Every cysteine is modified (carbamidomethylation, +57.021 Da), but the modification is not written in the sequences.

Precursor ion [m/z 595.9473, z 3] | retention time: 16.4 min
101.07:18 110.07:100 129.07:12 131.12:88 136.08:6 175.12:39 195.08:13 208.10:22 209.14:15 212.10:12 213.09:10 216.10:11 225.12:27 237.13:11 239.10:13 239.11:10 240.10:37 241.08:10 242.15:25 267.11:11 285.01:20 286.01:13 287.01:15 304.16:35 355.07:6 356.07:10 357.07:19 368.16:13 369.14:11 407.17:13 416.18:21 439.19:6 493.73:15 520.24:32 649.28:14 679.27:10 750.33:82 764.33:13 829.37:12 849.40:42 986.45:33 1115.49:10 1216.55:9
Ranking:
  LQQEATEHVTESEER (0.99)
Molecular formula: C72H116N22O31
Monoisotopic mass: 1784.8177 Da
Intensity explained: 62%
Bond coverage: 10 of 14
Source protein: EMILIN-1 (Emilin1, Q99K41)
Residues: 693-707
Residues whose order the peaks leave open: L1-Q2, Q3-A5, S12-E13
Matched peaks: 175.12 (y1), 304.16 (y2), 520.24 (y4), 649.28 (y5), 750.33 (y6), 849.40 (y7), 986.45 (y8), 493.73 (y8^2+), 1115.49 (y9), 1216.55 (y10), 242.15 (b2), 416.18 (y3-NH3), 764.33 (y13-NH3^2+), 225.12 (b2-NH3), 209.14 (internal HV-CO), 237.13 (internal HV), 239.11 (internal EH-CO), 267.11 (internal EH), 368.16 (internal TEH), 439.19 (internal ATEH), 101.07 (imm. Q), 110.07 (imm. H)

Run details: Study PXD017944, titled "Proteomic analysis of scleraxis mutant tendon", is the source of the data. Sample organism: Mus musculus. Recorded for this sample: material: plantaris tendon; genotype: scleraxis mutant; treatment: mechanical overload; time: 14 days overload; extract: 4 M guanidine-HCl soluble fraction. Proteins were cut into peptides with trypsin. What were the spectra measured on? Q Exactive.